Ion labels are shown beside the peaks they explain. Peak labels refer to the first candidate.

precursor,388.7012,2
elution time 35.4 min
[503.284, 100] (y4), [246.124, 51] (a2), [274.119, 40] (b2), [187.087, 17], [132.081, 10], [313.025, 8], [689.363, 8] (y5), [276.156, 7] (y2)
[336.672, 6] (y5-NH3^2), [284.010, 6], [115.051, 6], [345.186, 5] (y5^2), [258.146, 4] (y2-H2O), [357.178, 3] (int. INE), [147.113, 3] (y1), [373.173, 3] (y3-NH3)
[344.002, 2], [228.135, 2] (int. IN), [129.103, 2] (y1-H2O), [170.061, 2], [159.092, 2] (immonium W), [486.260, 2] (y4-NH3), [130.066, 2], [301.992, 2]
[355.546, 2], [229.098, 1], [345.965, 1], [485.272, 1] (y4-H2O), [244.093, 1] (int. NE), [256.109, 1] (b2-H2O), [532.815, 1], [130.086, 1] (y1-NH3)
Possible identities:
  SWINEK [95%]
PTMs: none; Formula: C35H53N9O11; Calculated monoisotopic mass: 775.3865 Da; Precursor error: +1.8 ppm; Bonds covered: 4 of 5; Precursor neutral mass: 775.388 Da; Order taken from the database: I3-N4

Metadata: Sampled organism(s): Homo sapiens. Protein digestion was performed with trypsin. Ions fragmented via HCD.